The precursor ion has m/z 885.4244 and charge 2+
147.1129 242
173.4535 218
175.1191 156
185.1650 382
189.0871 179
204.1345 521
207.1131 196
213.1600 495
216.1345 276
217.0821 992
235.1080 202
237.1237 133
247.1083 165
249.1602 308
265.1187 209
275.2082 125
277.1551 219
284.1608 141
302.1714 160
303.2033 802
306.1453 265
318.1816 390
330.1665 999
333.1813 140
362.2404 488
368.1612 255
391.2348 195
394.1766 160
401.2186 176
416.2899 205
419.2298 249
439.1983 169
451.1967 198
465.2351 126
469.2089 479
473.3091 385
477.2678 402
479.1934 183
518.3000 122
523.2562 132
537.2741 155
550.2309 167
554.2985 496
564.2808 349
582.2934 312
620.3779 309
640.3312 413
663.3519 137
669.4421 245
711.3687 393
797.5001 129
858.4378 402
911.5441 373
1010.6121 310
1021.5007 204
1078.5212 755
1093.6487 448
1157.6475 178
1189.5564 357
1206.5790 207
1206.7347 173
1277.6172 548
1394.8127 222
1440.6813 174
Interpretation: TDLYAQGYFAYDSKK, probability 99%
Modifications: none
Formula: C82H116N18O26
Bonds covered: 13 of 14
Organism: Fusobacterium nucleatum
Neutral mass: 1768.834 Da
Order not fixed by the main ion series: T1-D2
Peak labels:
147.1129	y1
275.2082	y2
362.2404	y3
477.2678	y4
640.3312	y5
711.3687	y6
858.4378	y7
1021.5007	y8
1078.5212	y9
1206.5790	y10
1277.6172	y11
1440.6813	y12
217.0821	b2
330.1665	b3
1189.5564	y10-NH3
189.0871	a2
302.1714	a3
368.1612	internal GYF
439.1983	internal GYFA

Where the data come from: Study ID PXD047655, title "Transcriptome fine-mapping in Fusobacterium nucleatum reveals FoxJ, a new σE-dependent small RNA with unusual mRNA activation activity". Source organism: Fusobacterium nucleatum subsp. nucleatum ATCC 23726. Sample conditions: strain: ATCC 23726; material: cells; genome: NZ_CP028109.1. The enzyme used for digestion was trypsin. Instrument = Orbitrap Fusion; fragmentation = HCD.